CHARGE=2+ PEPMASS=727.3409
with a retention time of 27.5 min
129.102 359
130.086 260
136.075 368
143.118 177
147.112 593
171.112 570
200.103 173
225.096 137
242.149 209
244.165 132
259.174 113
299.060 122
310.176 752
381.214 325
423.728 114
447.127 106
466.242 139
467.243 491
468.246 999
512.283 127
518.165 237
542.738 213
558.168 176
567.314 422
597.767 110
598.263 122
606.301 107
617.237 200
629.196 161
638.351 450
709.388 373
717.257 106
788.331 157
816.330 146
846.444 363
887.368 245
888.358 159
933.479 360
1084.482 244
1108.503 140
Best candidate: VAAQC(triox)SHAAVSAYK, good
Modifications: trioxidation on C5; Elemental formula: C60H96N18O22S; Precursor mass error: +0.4 ppm; Share of listed intensity explained: 82%; From protein: Peptidyl-tRNA hydrolase 2, mitochondrial (PTRH2, Q9Y3E5); Location: 82-95; Organism: Homo sapiens; Neutral mass: 1452.667 Da; Residues whose order the peaks leave open: V1-A2
Fragment ions: 129.102 -> y(1)-H2O; 130.086 -> y(1)-NH3; 136.075 -> immonium Y; 143.118 -> a(2); 147.112 -> y(1); 171.112 -> b(2); 200.103 -> internal AQ; 225.096 -> internal SH; 242.149 -> b(3); 310.176 -> y(2); 381.214 -> y(3); 423.728 -> y(8)^2+; 447.127 -> internal C(triox)SHA; 467.243 -> y(9)^2+; 468.246 -> y(4); 542.738 -> y(10)^2+; 567.314 -> y(5); 597.767 -> y(11)-H2O^2+; 598.263 -> y(11)-H2O^2+ M+1; 638.351 -> y(6); 709.388 -> y(7); 788.331 -> a(8); 816.330 -> b(8); 846.444 -> y(8); 887.368 -> b(9); 933.479 -> y(9); 1084.482 -> y(10)

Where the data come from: The sample originates from Homo sapiens. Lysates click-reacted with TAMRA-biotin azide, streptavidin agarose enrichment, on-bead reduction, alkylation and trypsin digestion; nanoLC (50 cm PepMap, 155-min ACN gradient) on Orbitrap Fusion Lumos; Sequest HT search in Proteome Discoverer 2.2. The sample: strain: OSU-CLL; material: cells; treatment: alkyne-tagged analog 19; time: 2 h; extract: click-chemistry biotin azide streptavidin pull-down, tryptic digest. Digestion enzyme: trypsin. Fragmentation was carried out by HCD, with Orbitrap Fusion Lumos as the instrument.